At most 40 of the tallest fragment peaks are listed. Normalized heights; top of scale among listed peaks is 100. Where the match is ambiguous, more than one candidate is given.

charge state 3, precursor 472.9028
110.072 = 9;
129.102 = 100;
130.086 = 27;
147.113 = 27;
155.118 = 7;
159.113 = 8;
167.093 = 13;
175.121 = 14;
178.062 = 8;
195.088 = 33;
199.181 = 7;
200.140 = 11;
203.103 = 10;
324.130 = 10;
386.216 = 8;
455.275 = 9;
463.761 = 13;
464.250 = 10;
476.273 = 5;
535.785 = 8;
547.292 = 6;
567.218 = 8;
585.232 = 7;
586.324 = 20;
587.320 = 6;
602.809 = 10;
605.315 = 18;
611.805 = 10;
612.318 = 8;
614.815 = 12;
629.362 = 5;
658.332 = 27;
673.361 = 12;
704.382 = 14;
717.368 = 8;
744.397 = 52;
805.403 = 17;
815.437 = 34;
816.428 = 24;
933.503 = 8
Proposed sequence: GHESSSKVEETVK
Posterior probability: 99%
PTMs: none
Precursor error: -1.9 ppm
Bonds covered: 7 of 12
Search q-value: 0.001
Observed mass: 1415.687 Da
Residues whose order the peaks leave open: G1-H2, E10-V12
Peak identities: 147.113: y1; 476.273: y4; 605.315: y5; 704.382: y6; 547.292: y10++; 611.805: y11++; 195.088: b2; 324.130: b3; 585.232: b6; 129.102: y1-H2O; 130.086: y1-NH3; 602.809: y11-H2O++; 567.218: b6-H2O; 167.093: a2; 110.072: imm. H

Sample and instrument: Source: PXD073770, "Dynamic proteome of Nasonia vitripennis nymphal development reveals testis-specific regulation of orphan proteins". Sample from Nasonia vitripennis. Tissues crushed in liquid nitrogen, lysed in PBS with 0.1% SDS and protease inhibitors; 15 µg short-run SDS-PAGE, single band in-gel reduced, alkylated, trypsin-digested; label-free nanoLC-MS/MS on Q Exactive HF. Enzymatic digestion was performed using trypsin. Spectra from Q Exactive HF.